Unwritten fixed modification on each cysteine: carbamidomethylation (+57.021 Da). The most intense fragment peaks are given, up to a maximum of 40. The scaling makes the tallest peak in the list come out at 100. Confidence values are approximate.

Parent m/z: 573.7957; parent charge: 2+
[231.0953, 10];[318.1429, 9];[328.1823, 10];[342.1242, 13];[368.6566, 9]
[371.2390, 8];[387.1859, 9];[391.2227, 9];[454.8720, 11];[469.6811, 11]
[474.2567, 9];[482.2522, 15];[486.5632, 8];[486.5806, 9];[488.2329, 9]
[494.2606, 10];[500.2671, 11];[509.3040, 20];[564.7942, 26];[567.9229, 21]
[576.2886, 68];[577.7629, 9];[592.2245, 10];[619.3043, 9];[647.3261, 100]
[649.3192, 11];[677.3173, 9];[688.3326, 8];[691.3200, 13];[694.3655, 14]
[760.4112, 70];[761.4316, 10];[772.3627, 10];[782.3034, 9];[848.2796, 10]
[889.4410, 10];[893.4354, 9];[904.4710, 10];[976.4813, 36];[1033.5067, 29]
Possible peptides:
- LGSELACALGR - 99%
Modifications: only the fixed ones | Calculated mass: 1145.5863 Da | Precursor mass error: -8.2 ppm | Matched intensity: 54% | Cleavages seen: 6 of 10 | Source protein: Apoptosis-inducing factor 1, mitochondrial (AIFM1, O95831) | Residues: 311-321 | Measured neutral mass: 1145.577 Da | Specificity: one end was not made by the enzyme | Residues whose order the peaks leave open: C7-R11
Peak identities: 387.1859 (b4) | 482.2522 (b5-H2O) | 500.2671 (b5) | 564.7942 (parent-H2O++) | 576.2886 (y5) | 647.3261 (y6) | 760.4112 (y7) | 889.4410 (y8) | 976.4813 (y9) | 1033.5067 (y10)

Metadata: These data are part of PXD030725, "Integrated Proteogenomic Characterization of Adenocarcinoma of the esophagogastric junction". Source organism: Homo sapiens. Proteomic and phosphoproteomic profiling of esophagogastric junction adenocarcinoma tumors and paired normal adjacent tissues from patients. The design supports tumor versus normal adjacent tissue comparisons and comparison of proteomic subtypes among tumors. Protein cleavage by trypsin. The experiment used autoflex as its mass spectrometer.